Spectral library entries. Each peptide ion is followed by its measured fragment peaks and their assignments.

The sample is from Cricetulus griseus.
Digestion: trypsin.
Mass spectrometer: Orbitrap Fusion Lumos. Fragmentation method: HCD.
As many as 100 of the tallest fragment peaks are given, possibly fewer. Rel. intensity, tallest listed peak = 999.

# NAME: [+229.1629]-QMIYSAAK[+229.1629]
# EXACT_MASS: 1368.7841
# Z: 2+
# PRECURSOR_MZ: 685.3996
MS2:
120.081; 23 | 136.076; 39 <imm Y> | 155.126; 25 | 156.123; 18 | 157.133; 19 | 159.133; 18
169.134; 19 | 171.076; 17 | 173.150; 67 | 175.119; 78 | 175.156; 54 | 178.257; 90
178.264; 139 | 186.153; 58 | 188.160; 71 | 211.144; 17 | 212.103; 17 | 217.137; 17
229.167; 28 | 230.170; 999 <cleaved tag> | 237.168; 22 | 247.178; 21 | 247.197; 58 | 248.181; 683
280.221; 21 | 285.694; 23 | 294.218; 26 | 313.244; 35 | 330.234; 164 <a1> | 330.271; 17
343.255; 20 | 344.213; 20 | 344.250; 22 | 358.230; 366 <b1> | 358.248; 41 | 359.030; 61
359.214; 18 | 376.277; 343 <y1> | 386.262; 25 | 399.264; 37 | 400.792; 36 | 429.266; 17
430.269; 20 | 447.313; 136 <y2> | 461.275; 77 <a2> | 472.273; 39 | 473.329; 167 | 489.270; 376 <b2>
500.304; 36 | 505.321; 28 | 518.351; 98 <y3> | 536.861; 25 | 560.383; 23 | 570.381; 29
571.341; 27 | 572.343; 32 | 574.359; 60 <a3> | 585.356; 62 | 587.429; 17 | 598.413; 38
602.354; 228 <b3> | 605.383; 167 <y4> | 614.370; 21 | 620.360; 26 | 624.351; 17 | 643.379; 17
653.396; 132 | 676.395; 23 <prec-H2O 2+> | 676.888; 30 <prec-NH3 2+> | 713.415; 76 | 717.427; 18 | 717.929; 22
737.420; 35 <a4> | 765.417; 155 <b4> | 768.446; 258 <y5> | 778.160; 19 | 824.451; 22 <a5> | 825.538; 20
834.440; 33 <b5-H2O> | 850.474; 28 | 852.449; 126 <b5> | 881.530; 117 <y6> | 895.494; 22 <a6> | 905.477; 46 <b6-H2O>
911.460; 18 | 923.487; 89 <b6> | 948.039; 24 | 948.543; 30 | 949.042; 40 | 994.523; 59 <b7>
1012.569; 118 <y7> | 1072.713; 31 | 1140.631; 61 | 1147.657; 22 | 1151.666; 24 | 1197.664; 21
1211.668; 64 | 1212.668; 170 | 1214.676; 116 | 1215.674; 180
END
Assignment confidence: 99%

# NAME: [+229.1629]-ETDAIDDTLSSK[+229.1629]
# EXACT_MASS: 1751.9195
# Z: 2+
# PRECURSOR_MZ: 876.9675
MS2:
156.123; 18 | 158.136; 19 | 173.150; 64 | 176.160; 73 | 178.258; 166 | 178.264; 155
186.153; 58 | 188.160; 69 | 217.082; 30 <internal TD> | 219.147; 21 | 230.161; 21 | 230.170; 931 <cleaved tag>
230.179; 26 | 248.181; 83 | 288.119; 36 <internal TDA> | 294.952; 23 | 300.156; 21 <internal DAI> | 313.244; 22
314.098; 30 | 331.218; 217 <a1> | 334.949; 18 | 359.214; 350 <b1> | 359.249; 19 <y1-NH3> | 376.240; 45
376.276; 264 <y1> | 393.212; 21 | 395.225; 17 | 432.265; 41 <a2> | 460.261; 136 <b2> | 463.308; 229 <y2>
477.287; 37 | 503.304; 61 | 505.319; 25 | 531.263; 33 | 532.328; 18 <y3-H2O> | 550.340; 356 <y3>
557.277; 36 <b3-H2O> | 575.251; 27 | 575.288; 999 <b3> | 576.356; 66 | 577.283; 34 | 607.342; 19
618.332; 43 <a4> | 646.325; 469 <b4> | 663.424; 112 <y4> | 677.346; 29 | 691.382; 31 | 705.342; 35
731.415; 77 <a5> | 746.461; 34 <y5-H2O> | 759.409; 205 <b5> | 764.472; 403 <y5> | 776.435; 24 | 806.403; 26
834.384; 58 | 837.394; 20 | 839.410; 20 | 854.957; 26 | 861.487; 30 <y6-H2O> | 867.963; 81 <prec-H2O 2+>
874.437; 333 <b6> | 879.500; 270 <y6> | 947.467; 23 | 971.455; 37 <b7-H2O> | 976.517; 31 <y7-H2O> | 989.464; 533 <b7>
994.527; 240 <y7> | 1046.499; 42 | 1062.508; 76 | 1072.502; 79 <b8-H2O> | 1090.512; 210 <b8> | 1107.611; 100 <y8>
1157.591; 21 | 1160.635; 22 <y9-H2O> | 1175.601; 47 <a9> | 1177.523; 89 | 1178.648; 242 <y9> | 1185.585; 45 <b9-H2O>
1203.597; 93 <b9> | 1205.100; 17 | 1272.618; 60 <b10-H2O> | 1290.633; 61 <b10> | 1293.675; 59 <y10> | 1343.777; 18
1359.659; 21 <b11-H2O> | 1366.639; 22 | 1377.660; 21 <b11> | 1394.723; 111 <y11> | 1395.665; 37 | 1438.690; 19
1523.763; 43 | 1533.781; 19 | 1551.786; 24 | 1559.777; 21 | 1577.782; 79 | 1579.798; 50
1594.768; 28 | 1595.802; 308 | 1597.815; 194 | 1598.799; 69
END
Assignment confidence: 99%

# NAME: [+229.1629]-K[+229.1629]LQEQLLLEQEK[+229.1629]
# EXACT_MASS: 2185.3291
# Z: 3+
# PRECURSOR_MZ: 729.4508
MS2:
120.081; 19 | 173.150; 35 | 175.119; 21 | 176.160; 26 | 178.261; 140 | 183.149; 19
186.153; 22 | 188.160; 18 | 199.180; 43 <internal LL-CO> | 213.087; 29 | 215.139; 17 | 227.175; 29 <internal LL>
230.170; 450 <cleaved tag> | 240.098; 31 <internal QE-H2O> | 248.181; 144 | 258.109; 23 <internal QE> | 270.109; 19 | 280.221; 52
294.218; 45 <b1 2+> | 315.260; 32 | 336.763; 47 | 343.255; 56 | 350.761; 41 <b2 2+> | 371.193; 22 <internal LQE>
376.277; 264 <y1> | 400.792; 81 | 414.789; 124 <b3 2+> | 430.300; 29 | 432.313; 18 | 436.897; 18
465.313; 152 | 479.311; 348 <b4 2+> | 487.308; 22 <y2-H2O> | 487.824; 134 | 505.319; 169 <y2> | 521.792; 33
529.343; 359 | 532.378; 33 | 534.829; 33 <b5-NH3 2+> | 542.840; 39 | 543.340; 999 <b5 2+> | 559.435; 19 <a1>
569.309; 25 | 577.372; 49 | 578.640; 37 | 585.885; 220 | 587.372; 46 | 587.429; 78 <b1>
591.370; 30 <b6-NH3 2+> | 599.387; 28 | 599.883; 546 <b6 2+> | 615.367; 28 <y8 2+> | 616.351; 89 <y3-NH3> | 633.378; 225 <y3>
642.427; 47 | 647.912; 22 <b7-NH3 2+> | 654.843; 42 | 656.425; 238 <b7 2+> | 683.466; 17 | 690.362; 26
700.513; 41 <b2> | 708.426; 30 | 712.967; 45 <b8 2+> | 717.910; 43 | 723.779; 23 <prec-NH3 3+> | 744.410; 70 <y4-H2O>
762.420; 286 <y4> | 767.444; 25 | 777.487; 24 <b9 2+> | 777.989; 25 <b9 2+ M+1> | 786.456; 23 | 800.487; 19
802.962; 49 | 828.572; 57 <b3> | 875.505; 274 <y5> | 878.987; 18 | 905.518; 18 | 928.546; 40
929.621; 32 <a4> | 930.557; 33 | 957.615; 93 <b4> | 974.641; 26 | 988.589; 147 <y6> | 1006.602; 21
1015.110; 49 | 1041.632; 30 | 1042.576; 26 | 1043.643; 22 | 1057.678; 35 <a5> | 1085.673; 142 <b5>
1101.673; 47 <y7> | 1154.715; 20 | 1156.727; 19 | 1157.725; 19 | 1170.762; 31 <a6> | 1198.757; 79 <b6>
1311.843; 55 <b7> | 1424.927; 20 <b8> | 1872.083; 22 | 1877.113; 19
END
Assignment confidence: 99%